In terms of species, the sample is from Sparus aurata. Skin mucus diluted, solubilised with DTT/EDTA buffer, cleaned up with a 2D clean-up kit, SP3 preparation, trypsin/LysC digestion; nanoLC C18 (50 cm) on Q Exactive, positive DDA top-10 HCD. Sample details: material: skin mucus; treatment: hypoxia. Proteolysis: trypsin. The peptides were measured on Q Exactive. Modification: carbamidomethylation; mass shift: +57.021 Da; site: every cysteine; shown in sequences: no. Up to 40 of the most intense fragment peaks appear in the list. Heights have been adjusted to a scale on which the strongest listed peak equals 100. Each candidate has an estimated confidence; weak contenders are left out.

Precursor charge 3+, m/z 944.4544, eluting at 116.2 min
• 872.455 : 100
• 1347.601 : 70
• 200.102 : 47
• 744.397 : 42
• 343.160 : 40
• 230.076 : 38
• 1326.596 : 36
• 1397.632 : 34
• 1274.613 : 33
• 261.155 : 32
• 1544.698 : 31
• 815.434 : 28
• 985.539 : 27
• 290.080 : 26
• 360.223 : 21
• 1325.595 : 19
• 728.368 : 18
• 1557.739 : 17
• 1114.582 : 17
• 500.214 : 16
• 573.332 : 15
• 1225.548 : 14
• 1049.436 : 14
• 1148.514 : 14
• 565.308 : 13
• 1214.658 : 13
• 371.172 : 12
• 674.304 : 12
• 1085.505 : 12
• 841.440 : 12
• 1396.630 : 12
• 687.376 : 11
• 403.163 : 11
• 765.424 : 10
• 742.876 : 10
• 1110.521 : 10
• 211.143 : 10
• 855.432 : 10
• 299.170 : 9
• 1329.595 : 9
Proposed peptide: AQVGELKDEDFDPICELGAGNGGVVNK
Est. probability: 0.99
Modifications: only the fixed ones
Molecular formula: C120H191N33O44S
Calculated mass: 2830.3443 Da
Mass error: -1.0 ppm
Intensity explained: 66%
Backbone bonds with an ion: 15 of 26
Protein: Dual specificity mitogen-activated protein kinase kinase 2 (MAP2K2, A0A671WQD6)
Taxon: Sparus aurata
Measured neutral mass: 2830.341 Da
Order not fixed by the main ion series: A1-Q2, G4-D8, E9-D10, F11-D12, P13-I14, G22-V24, N26-K27
Peak labels:
• 872.455 : 100 (y10)
• 1347.601 : 70 (b12)
• 200.102 : 47 (b2)
• 744.397 : 42 (y8)
• 343.160 : 40 (none)
• 230.076 : 38 (none)
• 1326.596 : 36 (none)
• 1397.632 : 34 (none)
• 1274.613 : 33 (y13)
• 261.155 : 32 (y2)
• 1544.698 : 31 (none)
• 815.434 : 28 (y9)
• 985.539 : 27 (y11)
• 290.080 : 26 (internal CE)
• 360.223 : 21 (y3)
• 1325.595 : 19 (none)
• 728.368 : 18 (none)
• 1557.739 : 17 (b14)
• 1114.582 : 17 (y12)
• 500.214 : 16 (internal PICE)
• 573.332 : 15 (y6)
• 1225.548 : 14 (none)
• 1049.436 : 14 (none)
• 1148.514 : 14 (none)
• 565.308 : 13 (none)
• 1214.658 : 13 (none)
• 371.172 : 12 (internal PIC)
• 674.304 : 12 (b12 2+)
• 1085.505 : 12 (b10)
• 841.440 : 12 (b8)
• 1396.630 : 12 (none)
• 687.376 : 11 (y7)
• 403.163 : 11 (internal ICE)
• 765.424 : 10 (none)
• 742.876 : 10 (y15 2+)
• 1110.521 : 10 (none)
• 211.143 : 10 (internal PI)
• 855.432 : 10 (y10-NH3)
• 299.170 : 9 (b3)
• 1329.595 : 9 (b12-H2O)